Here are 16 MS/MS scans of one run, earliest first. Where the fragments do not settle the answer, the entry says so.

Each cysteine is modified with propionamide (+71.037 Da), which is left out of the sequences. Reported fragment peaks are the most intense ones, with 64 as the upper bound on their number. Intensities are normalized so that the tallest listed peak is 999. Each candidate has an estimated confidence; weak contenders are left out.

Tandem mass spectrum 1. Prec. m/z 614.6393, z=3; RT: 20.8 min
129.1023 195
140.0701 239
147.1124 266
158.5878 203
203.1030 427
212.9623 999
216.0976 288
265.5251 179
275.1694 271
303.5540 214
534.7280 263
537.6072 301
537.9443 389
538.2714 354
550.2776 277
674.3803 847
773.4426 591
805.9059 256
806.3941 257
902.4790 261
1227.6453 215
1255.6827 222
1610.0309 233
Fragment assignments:
y1-H2O: 129.10
y1: 147.11
a2: 203.10
internal-SQ: 216.10
y2: 275.17
b9 2+: 534.73
y14 3+: 537.61
y14 3+ isotope: 537.94
y6: 674.38
y7: 773.44
y14 2+: 805.91
y8: 902.48
Candidates: {"TEHAKDQEEVSQAIQK at M+1": "strong, 90%"}
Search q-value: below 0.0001

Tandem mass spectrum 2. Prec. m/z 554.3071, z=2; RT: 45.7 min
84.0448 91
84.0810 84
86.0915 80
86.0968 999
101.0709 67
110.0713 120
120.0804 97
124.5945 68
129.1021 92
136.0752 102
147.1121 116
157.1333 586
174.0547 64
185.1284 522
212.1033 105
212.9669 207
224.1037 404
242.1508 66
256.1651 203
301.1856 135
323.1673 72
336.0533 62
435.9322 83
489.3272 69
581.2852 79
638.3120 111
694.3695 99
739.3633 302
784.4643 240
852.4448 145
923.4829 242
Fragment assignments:
immonium Q-NH3: 84.04
immonium K-NH3: 84.08
immonium L/I: 86.10
immonium Q: 101.07
y1-H2O: 129.10
y1: 147.11
a2: 157.13
b2: 185.13
internal-LQ: 242.15
b3: 256.17
y5: 638.31
y6: 739.36
y7: 852.44
y8: 923.48
Candidates: {"ALALTSM[+31.9898]LQK": "strong, 85%", "other": "very weak, 15%"}
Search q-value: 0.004

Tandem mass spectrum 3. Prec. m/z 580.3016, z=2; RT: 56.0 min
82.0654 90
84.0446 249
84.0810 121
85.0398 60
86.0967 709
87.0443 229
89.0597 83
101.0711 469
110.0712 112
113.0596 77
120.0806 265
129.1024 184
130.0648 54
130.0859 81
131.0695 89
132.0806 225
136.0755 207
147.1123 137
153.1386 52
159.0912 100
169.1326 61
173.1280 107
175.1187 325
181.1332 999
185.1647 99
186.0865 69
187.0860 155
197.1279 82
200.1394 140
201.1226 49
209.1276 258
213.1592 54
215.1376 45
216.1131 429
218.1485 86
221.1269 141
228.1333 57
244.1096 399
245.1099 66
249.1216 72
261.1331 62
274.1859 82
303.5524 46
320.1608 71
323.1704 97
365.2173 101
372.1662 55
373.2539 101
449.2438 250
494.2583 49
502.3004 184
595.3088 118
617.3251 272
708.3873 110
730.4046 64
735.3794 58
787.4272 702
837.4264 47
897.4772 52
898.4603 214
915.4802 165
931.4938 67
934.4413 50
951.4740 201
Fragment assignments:
immonium E-H2O: 84.04
immonium L/I: 86.10
immonium Q: 101.07
immonium W: 159.09
y1: 175.12
a2: 216.11
b2: 244.11
y2: 274.19
b3: 372.17
y3: 373.25
y8-H2O 2+: 449.24
y4: 502.30
y5: 617.33
y6: 730.40
y7: 787.43
y8-H2O: 897.48
y8-NH3: 898.46
y8: 915.48
Candidates: {"GWQGLDEVVR at M+1": "very strong, 99%"}
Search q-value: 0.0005

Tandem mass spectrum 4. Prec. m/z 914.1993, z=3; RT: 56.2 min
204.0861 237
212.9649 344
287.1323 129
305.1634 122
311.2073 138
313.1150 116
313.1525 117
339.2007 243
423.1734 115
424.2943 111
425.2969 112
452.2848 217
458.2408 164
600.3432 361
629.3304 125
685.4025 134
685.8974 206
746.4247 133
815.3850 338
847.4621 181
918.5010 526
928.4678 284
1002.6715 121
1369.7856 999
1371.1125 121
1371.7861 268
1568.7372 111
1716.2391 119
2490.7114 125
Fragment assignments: no ion series assigned
Candidates: not identified

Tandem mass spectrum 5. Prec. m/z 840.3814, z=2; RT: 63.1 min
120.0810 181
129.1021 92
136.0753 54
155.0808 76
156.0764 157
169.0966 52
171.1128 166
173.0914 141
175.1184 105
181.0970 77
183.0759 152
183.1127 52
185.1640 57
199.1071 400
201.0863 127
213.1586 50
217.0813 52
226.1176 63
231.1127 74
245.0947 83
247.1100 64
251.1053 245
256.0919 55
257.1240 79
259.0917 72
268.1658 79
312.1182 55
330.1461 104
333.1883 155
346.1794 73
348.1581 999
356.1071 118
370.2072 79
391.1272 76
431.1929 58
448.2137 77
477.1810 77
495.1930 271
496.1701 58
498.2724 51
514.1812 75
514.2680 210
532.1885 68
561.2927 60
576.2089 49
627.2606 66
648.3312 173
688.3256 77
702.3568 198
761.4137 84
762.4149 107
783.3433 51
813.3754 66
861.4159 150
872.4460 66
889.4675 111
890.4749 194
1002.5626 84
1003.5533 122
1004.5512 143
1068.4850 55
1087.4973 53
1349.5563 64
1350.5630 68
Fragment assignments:
y2: 251.11
b2: 259.09
internal-PAV: 268.17
y3-H2O: 330.15
internal-VVM[+15.9949]: 346.18
y3: 348.16
b3-H2O: 356.11
y4-CH4SO: 431.19
y4-H2O: 477.18
y4: 495.19
b5-H2O: 514.18
internal-PAVVM[+15.9949]: 514.27
b5: 532.19
b6-H2O: 627.26
y8: 861.42
b11-H2O: 1068.49
Candidates: {"EEDASLSSPAVVM[+15.9949]PTM": "strong, 90%"}
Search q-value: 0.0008

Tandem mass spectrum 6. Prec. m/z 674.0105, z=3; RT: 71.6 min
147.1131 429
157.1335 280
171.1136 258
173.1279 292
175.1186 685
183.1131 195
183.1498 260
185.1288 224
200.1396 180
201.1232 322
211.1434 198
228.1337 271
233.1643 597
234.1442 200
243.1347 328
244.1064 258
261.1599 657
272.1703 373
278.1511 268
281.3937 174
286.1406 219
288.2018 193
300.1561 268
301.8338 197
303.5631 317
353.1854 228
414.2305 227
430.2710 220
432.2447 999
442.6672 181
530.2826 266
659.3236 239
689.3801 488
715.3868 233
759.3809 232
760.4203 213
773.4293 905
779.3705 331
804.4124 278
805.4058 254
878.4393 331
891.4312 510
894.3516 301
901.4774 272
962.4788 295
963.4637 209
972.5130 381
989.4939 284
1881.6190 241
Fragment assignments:
y1: 147.11
y2: 234.14
internal-EVG: 286.14
internal-GEI: 300.16
y4-H2O: 414.23
y4: 432.24
b5: 530.28
b6: 659.32
y7: 689.38
y8: 804.41
y9: 891.43
y10: 962.48
Candidates: {"SSLELEVGEIASDGSLPTSK at M+1": "strong, 90%"}
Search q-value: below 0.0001

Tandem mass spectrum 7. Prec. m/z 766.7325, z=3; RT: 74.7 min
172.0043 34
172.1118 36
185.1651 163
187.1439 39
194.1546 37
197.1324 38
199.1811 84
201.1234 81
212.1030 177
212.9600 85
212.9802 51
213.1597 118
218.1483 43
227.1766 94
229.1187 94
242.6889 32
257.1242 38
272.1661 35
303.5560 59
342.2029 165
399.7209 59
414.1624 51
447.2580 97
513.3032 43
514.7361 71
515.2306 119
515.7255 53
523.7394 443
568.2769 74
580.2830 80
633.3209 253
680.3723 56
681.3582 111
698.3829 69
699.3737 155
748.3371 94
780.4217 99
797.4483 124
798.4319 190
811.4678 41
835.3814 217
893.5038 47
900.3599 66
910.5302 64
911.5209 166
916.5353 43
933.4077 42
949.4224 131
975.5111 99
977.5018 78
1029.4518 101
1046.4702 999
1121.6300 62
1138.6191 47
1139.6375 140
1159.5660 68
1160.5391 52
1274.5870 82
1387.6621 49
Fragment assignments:
a2: 185.17
internal-LL-CO: 199.18
y2-NH3: 201.12
internal-PN: 212.10
b2: 213.16
y2: 218.15
internal-LL: 227.18
internal-LD: 229.12
internal-LLD: 342.20
internal-PNSD: 414.16
y4: 447.26
y10-H2O 2+: 514.74
y10-NH3 2+: 515.23
y10 2+: 523.74
y11 2+: 580.28
y6: 633.32
b8-H2O: 681.36
b8: 699.37
y7: 748.34
b9-H2O: 780.42
b9: 798.43
y8: 835.38
b10-H2O: 893.50
b10: 911.52
y9: 949.42
y10-NH3: 1029.45
y10: 1046.47
b12-H2O: 1121.63
b12: 1139.64
y11: 1159.57
y12: 1274.59
y13: 1387.66
Candidates: {"LVGQ[+0.9840]GATAVLLDLPNSDGETQAK": "moderate, 75%", "other": "very weak, 25%"}

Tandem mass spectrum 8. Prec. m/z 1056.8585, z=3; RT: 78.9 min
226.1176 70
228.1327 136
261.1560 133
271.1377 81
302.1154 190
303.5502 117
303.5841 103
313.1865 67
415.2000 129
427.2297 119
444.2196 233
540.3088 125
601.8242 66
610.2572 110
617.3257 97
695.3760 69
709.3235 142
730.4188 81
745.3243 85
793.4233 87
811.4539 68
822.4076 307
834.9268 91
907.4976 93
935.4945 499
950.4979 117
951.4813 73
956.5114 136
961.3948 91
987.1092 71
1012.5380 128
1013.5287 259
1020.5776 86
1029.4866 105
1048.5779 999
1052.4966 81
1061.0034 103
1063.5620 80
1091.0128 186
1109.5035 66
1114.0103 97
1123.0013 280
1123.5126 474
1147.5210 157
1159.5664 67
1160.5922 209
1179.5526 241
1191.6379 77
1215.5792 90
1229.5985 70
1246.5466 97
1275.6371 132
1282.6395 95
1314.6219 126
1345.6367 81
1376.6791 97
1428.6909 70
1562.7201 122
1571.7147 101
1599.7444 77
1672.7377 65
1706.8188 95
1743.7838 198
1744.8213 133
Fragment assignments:
internal-NL: 228.13
y2: 261.16
internal-PGM[+15.9949]: 302.12
internal-LPGM[+15.9949]: 415.20
b13 2+: 601.82
b7: 610.26
y5: 617.33
b8: 709.32
y6: 730.42
b9: 822.41
a10: 907.50
b10: 935.49
y8: 956.51
y9: 1013.53
a11: 1020.58
b11: 1048.58
y20-NH3 2+: 1052.50
y20 2+: 1061.00
y10: 1160.59
y11: 1275.64
y12: 1376.68
y14: 1562.72
y16: 1706.82
Candidates: {"TGGGEHAVLLLPGM[+15.9949]LGSGETDFGPQ[+0.9840]IENLNK": "moderate, 80%", "TGGGEHAVLLLP[+15.9949]GMLGSGETDFGPQ[+0.9840]IENLNK": "very weak, 15%"}

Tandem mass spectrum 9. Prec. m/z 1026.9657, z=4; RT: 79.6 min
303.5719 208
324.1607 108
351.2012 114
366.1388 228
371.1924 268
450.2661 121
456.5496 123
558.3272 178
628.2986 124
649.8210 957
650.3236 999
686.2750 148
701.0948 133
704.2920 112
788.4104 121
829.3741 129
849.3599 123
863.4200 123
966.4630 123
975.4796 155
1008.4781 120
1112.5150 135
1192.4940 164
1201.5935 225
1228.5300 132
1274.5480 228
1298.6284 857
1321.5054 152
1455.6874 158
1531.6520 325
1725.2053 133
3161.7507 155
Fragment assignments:
y3: 351.20
y4: 450.27
y12 2+: 649.82
y12 2+ isotope: 650.32
b6-H2O: 686.28
b6: 704.29
y9: 975.48
y11: 1201.59
y12: 1298.63
b11: 1321.51
b13: 1531.65
Candidates: {"EGKEEMPEMMEPIPASESSVDELMQPPEPQANDVGFK at M+2": "weak, 60%", "other": "weak, 40%"}

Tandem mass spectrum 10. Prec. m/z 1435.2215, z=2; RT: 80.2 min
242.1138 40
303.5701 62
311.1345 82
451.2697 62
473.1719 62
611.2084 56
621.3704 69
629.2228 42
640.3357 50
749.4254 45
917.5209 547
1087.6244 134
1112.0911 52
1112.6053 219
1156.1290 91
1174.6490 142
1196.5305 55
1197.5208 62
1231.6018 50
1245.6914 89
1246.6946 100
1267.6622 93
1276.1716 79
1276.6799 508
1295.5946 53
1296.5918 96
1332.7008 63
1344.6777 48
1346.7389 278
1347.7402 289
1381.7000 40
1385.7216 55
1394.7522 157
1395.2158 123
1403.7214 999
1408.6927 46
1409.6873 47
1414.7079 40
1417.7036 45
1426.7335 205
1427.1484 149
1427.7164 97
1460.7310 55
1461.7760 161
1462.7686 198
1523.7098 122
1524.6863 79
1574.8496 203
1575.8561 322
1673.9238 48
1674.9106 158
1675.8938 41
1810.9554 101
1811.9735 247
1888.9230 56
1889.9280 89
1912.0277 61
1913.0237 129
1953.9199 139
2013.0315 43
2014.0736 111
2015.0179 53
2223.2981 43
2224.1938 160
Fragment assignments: no ion series assigned
Candidates: no peptide assigned

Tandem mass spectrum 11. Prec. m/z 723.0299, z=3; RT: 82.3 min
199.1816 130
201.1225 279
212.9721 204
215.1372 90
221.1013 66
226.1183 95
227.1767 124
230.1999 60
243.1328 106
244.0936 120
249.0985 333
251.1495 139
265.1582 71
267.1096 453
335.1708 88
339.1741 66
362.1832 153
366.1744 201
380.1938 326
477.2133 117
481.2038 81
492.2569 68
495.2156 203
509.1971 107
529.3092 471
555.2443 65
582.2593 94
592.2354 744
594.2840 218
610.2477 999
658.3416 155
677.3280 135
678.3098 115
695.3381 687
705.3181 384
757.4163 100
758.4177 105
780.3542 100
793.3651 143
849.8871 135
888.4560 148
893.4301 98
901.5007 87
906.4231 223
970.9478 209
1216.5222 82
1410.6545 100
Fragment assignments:
a2: 199.18
b2: 227.18
y5 2+: 265.16
y5: 529.31
y6: 658.34
y7: 757.42
y15 2+: 849.89
y8: 888.46
y16 2+: 906.42
y17 2+: 970.95
b12: 1410.65
Candidates: {"ILELNPEDFSVMVEPGVTR with a sodium ion in place of a proton (+21.982 Da) (unlocalised)": "weak, 40%", "other": "weak, 60%"}

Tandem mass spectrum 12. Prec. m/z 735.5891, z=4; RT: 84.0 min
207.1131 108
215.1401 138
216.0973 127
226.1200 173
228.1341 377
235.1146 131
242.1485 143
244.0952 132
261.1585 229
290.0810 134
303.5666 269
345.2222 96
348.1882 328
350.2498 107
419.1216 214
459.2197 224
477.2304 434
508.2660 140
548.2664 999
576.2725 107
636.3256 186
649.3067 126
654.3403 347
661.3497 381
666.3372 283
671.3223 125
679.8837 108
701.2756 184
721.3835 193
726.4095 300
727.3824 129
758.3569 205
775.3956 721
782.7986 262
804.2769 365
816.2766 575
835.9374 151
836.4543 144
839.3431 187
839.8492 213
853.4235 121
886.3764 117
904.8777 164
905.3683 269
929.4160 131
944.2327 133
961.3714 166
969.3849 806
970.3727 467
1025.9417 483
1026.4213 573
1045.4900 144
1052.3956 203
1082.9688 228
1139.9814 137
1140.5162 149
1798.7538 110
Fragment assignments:
internal-LN: 228.13
y2: 261.16
b2: 290.08
y3: 348.19
b3: 419.12
y4-H2O: 459.22
y4: 477.23
y5: 548.27
y6: 661.35
b11 2+: 701.28
y7-NH3: 758.36
y7: 775.40
b12 2+: 782.80
b13 2+: 839.34
b13 2+ isotope: 839.85
b14 2+: 904.88
b15 2+: 969.38
b16 2+: 1025.94
b8: 1052.40
Candidates: {"CDEFEKNDPDHYLMELLNLAESNK at M+1": "very strong, 99%"}
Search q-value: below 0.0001

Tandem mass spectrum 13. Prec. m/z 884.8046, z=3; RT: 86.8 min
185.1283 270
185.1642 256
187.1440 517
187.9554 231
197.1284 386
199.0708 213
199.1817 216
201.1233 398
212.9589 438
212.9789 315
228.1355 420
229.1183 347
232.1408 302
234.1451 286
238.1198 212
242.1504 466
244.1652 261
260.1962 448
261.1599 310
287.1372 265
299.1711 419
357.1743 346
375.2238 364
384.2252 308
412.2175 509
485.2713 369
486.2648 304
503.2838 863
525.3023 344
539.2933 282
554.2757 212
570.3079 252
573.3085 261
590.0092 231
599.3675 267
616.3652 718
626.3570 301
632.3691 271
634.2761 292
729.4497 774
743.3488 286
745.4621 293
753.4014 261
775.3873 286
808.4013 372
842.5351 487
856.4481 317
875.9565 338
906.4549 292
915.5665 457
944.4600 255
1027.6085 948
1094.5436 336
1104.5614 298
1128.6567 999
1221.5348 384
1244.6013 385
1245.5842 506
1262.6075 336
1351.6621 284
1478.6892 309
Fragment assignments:
a3: 228.14
b3-H2O: 238.12
y2: 260.20
internal-TGQ: 287.14
internal-GQI: 299.17
internal-LQD: 357.17
y3: 375.22
a5: 384.23
b5: 412.22
y4-H2O: 485.27
y4: 503.28
b6: 525.30
y5: 616.37
b7: 626.36
y6: 729.45
y7: 842.54
y9: 1027.61
y10: 1128.66
b13: 1262.61
Candidates: {"GPTGVITTTMTDSFLTGQILLQDLK at M+2": "very strong, 99%"}
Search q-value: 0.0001

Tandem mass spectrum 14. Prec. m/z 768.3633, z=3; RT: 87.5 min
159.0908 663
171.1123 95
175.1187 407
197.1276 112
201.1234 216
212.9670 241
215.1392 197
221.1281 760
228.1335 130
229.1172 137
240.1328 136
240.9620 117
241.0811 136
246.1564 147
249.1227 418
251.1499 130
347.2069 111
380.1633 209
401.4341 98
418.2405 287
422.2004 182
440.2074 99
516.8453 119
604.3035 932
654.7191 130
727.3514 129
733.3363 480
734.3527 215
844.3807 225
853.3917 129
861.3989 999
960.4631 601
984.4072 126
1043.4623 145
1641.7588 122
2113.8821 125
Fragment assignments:
immonium W: 159.09
y1: 175.12
internal-LD-CO: 201.12
a2: 221.13
internal-VQ: 228.13
internal-LD: 229.12
y2: 246.16
b2: 249.12
y3: 347.21
b3: 380.16
y4: 418.24
y8-H2O 2+: 422.20
y6: 604.30
y7: 733.34
y8-NH3: 844.38
y8: 861.40
y9: 960.46
Candidates: {"TFMASEFLDWLVQEGEATAR at M+2": "very strong, 99%"}
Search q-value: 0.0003

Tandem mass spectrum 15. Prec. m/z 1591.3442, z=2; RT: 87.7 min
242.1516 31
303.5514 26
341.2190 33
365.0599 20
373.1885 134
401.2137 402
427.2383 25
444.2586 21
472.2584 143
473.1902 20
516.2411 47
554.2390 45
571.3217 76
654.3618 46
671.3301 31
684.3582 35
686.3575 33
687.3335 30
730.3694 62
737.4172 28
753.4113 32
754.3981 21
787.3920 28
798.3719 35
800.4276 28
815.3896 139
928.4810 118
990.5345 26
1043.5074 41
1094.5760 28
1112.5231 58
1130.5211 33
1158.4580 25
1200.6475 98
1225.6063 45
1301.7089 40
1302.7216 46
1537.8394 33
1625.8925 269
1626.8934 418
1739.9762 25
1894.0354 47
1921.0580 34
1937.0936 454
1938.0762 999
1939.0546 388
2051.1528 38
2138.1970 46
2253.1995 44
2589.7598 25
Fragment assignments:
internal-IQ: 242.15
internal-IQV: 341.22
b3: 373.19
y3: 401.21
b4: 472.26
internal-DEID: 473.19
y4: 516.24
b5: 571.32
b6: 686.36
y6: 730.37
b7-NH3: 798.37
b7: 815.39
b8: 928.48
y8: 990.53
b9: 1043.51
b10-H2O: 1112.52
b10: 1130.52
y10: 1200.65
b11-H2O: 1225.61
y11: 1301.71
y11 isotope: 1302.72
y14: 1626.89
y15: 1739.98
y17-NH3: 1921.06
y17: 1938.08
y18: 2051.15
y19: 2138.20
y20: 2253.20
Candidates: {"MIQVVDEIDSIPTLPN[+0.9840]LTPLFITIDPER at M+1": "strong, 90%"}

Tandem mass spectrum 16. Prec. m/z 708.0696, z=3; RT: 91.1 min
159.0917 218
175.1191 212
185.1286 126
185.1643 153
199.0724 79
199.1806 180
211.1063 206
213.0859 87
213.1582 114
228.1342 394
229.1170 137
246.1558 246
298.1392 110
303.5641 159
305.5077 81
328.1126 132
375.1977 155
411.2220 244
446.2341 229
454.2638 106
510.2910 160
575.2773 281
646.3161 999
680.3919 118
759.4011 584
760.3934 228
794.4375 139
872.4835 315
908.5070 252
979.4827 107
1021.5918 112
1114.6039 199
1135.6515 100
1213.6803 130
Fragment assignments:
y1: 175.12
internal-LA: 185.13
internal-LV-CO: 185.16
b2-NH3: 211.11
internal-LV: 213.16
b2: 228.13
internal-VE: 229.12
y2: 246.16
internal-PAE: 298.14
y3: 375.20
internal-PAEL: 411.22
y4: 446.23
internal-PAELV: 510.29
y5: 575.28
y6: 646.32
y7: 759.40
b8: 794.44
y8: 872.48
y10: 1114.60
y11: 1213.68
Candidates: {"VQPAELVGLVELILAEAEAR at M+2": "very strong, 99%"}
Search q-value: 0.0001

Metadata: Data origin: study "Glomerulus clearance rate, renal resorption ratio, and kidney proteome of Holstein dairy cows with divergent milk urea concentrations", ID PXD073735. Source species: Bos taurus. Conditions of this sample: strain: German Holstein; material: kidney cortex and medulla; medium: total mixed ration, 15% crude protein. Enzyme used for proteolysis: trypsin. The data come from Q Exactive HF.